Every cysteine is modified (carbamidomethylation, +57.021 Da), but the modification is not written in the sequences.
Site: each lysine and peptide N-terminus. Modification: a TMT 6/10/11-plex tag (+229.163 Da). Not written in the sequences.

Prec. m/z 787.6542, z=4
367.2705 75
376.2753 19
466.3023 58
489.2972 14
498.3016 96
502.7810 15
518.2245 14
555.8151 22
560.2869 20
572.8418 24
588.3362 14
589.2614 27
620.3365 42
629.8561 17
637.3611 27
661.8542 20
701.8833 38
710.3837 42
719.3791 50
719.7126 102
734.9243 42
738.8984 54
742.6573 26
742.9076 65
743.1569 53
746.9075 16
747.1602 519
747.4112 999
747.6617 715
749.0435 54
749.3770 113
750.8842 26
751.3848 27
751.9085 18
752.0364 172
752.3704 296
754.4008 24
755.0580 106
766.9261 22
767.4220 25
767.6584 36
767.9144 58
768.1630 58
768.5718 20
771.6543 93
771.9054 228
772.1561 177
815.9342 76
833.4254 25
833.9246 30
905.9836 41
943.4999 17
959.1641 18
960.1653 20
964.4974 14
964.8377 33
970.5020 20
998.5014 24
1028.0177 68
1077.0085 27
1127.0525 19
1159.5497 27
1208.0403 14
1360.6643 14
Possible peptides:
* NSENIKEEDIPT[Phospho]EDM[Oxidation]DKK (prob. 90%)
PTMs: phosphorylation on T12 and oxidation on M15
Elemental formula: C119[13C]16H224N27[15N]4O49PS
Intensity explained: 26%
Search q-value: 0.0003
Precursor neutral mass: 3146.588 Da
Order taken from the database: N1-E3, N4-K6, D9-I10, P11-T12, M15-D16
Peak identities:
| m/z | ion |
|---|---|
| 376.2753 | y1 |
| 367.2705 | y2 2+ |
| 498.3016 | y4 2+ |
| 555.8151 | y5 2+ |
| 620.3365 | y6 2+ |
| 560.2869 | b3 |
| 572.8418 | b6 2+ |
| 637.3611 | b7 2+ |
| 701.8833 | b8 2+ |
| 815.9342 | b10 2+ |
| 1077.0085 | b14 2+ |
| 1208.0403 | b16 2+ |
| 466.3023 | y4-CH4SO 2+ |
| 489.2972 | y4-H2O 2+ |
| 588.3362 | y6-CH4SO 2+ |
| 661.8542 | y7-H3PO4 2+ |
| 710.3837 | y8-H3PO4 2+ |
| 766.9261 | y9-H3PO4 2+ |
| 750.8842 | b9-NH3 2+ |
| 905.9836 | b12-H3PO4 2+ |
| 970.5020 | b13-H3PO4 2+ |
| 1028.0177 | b14-H3PO4 2+ |
| 771.6543 | precursor-CH4SO 4+ |
| 751.3848 | b9-NH3 2+ isotope |
| 767.4220 | y9-H3PO4 2+ isotope |
| 771.9054 | precursor-CH4SO 4+ isotope |
| 772.1561 | precursor-CH4SO 4+ 2nd isotope |

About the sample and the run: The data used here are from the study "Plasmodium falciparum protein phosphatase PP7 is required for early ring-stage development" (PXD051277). The sample under study is from Plasmodium falciparum 3D7. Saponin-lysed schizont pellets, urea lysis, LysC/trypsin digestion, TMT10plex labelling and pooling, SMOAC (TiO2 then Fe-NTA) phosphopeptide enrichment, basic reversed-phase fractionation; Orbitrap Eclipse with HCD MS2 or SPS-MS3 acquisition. Sample conditions: strain: 3D7 DiCre PP7-HA:loxP; material: schizonts (saponin-lysed parasite pellet); medium: RPMI 1640 with Albumax II in human erythrocytes; extract: SMOAC phosphopeptide enrichment, basic reversed-phase fractionation; tmt channels: vehicle (DMSO) vs rapamycin-induced PP7 disruption, 5 each; fraction: fraction 4. The peptides come from proteins digested with trypsin. Instrument and fragmentation method: Orbitrap Eclipse, CID.